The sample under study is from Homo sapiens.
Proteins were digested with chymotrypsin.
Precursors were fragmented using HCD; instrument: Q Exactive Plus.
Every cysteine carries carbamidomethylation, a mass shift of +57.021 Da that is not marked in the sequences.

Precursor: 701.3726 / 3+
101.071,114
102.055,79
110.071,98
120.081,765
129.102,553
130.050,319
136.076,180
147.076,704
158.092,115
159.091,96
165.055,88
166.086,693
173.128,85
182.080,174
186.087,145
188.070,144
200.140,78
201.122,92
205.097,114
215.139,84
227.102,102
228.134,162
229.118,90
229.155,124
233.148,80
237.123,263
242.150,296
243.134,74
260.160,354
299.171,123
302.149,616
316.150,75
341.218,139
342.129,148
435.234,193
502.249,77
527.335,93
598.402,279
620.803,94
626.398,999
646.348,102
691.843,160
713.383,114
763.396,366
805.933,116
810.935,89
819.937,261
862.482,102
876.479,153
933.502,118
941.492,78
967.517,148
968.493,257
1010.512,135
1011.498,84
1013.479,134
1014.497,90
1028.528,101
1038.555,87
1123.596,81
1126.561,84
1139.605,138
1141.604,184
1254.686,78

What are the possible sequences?
IRLSGVPEDATKEEILNAF
Match confidence: 99%

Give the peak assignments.
102.055: imm E, 120.081: imm F, 166.086: y1, 237.123: y2, 299.171: int(LNA), 341.218: int(ILN), 342.129: int(PED), 598.402: a6, 626.398: b6, 763.396: b14++, 810.935: b15-H2O++, 819.937: b15++, 876.479: b16++, 933.502: b17++, 967.517: b9, 1038.555: b10, 1139.605: b11

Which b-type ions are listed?
b6, b9, b10, b11, b14, b15, b16 and b17.

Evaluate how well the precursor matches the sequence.
The calculated m/z comes out at 701.3758, for an error of -4.5 ppm.

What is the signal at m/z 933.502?
m/z 933.502 is assigned as b17++, that is, the first 17 residues (IRLSGVPEDATKEEILN), charge 2+.

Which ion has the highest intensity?
The signal at m/z 626.398 corresponds to b6, namely the first 6 residues (IRLSGV), charge 1+.